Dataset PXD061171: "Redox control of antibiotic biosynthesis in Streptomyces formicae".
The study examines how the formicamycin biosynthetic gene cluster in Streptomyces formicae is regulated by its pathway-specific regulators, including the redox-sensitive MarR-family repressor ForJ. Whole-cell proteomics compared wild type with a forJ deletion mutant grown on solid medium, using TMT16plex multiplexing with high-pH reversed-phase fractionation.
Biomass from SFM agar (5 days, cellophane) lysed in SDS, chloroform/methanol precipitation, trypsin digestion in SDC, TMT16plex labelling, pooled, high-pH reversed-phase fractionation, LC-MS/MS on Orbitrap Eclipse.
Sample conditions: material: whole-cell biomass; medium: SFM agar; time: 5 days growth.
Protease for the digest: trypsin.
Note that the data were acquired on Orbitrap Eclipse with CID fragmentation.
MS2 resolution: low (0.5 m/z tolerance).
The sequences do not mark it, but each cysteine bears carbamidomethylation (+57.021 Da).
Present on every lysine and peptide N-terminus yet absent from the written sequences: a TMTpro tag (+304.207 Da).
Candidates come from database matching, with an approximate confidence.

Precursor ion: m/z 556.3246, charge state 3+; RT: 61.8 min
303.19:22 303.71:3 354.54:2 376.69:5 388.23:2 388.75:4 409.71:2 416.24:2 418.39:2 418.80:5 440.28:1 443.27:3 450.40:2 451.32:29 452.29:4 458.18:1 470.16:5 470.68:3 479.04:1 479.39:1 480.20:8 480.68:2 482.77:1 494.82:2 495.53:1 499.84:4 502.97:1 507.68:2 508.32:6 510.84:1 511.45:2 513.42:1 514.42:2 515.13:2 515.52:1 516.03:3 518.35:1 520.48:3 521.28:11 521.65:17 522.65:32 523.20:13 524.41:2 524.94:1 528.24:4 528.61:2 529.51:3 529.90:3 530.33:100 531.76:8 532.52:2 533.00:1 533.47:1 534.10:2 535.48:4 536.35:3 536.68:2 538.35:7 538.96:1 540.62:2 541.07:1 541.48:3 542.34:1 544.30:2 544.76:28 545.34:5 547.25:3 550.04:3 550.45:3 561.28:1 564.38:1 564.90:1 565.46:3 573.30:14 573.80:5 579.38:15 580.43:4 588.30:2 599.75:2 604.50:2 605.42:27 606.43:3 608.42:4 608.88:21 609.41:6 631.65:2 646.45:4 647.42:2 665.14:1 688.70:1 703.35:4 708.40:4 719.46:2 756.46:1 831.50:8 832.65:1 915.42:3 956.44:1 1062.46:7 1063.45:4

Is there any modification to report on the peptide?
No, there is none to report.

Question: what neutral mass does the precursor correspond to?
It is 1665.952 Da, since (m/z − 1.00728) × 3 gives that value.

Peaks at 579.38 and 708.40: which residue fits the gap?
That is a gap of 129.02, so it matches glutamate (E) (residue mass 129.04).

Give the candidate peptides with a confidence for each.
LDIGQQEGAK
Match confidence: 99%

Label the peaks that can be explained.
b5++ 416.24, y5++ 418.80, y1+ 451.32, y1+ 13C 452.29, b6++ 480.20, b7++ 544.76, b8++ 573.30, y3+ 579.38, y3+ 13C 580.43, b9++ 608.88, b3+ 646.45, b3+ 13C 647.42, b4+ 703.35, y4+ 708.40, b5+ 831.50, b5+ 13C 832.65

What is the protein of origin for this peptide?
Aldehyde dehydrogenase (KY5_0560, A0A291Q245), residues 357 to 366; it is shared, with other genes numbering 1.

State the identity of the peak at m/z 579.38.
Ion y3+ is the peak at m/z 579.38: the last 3 residues (GAK), charge 1+.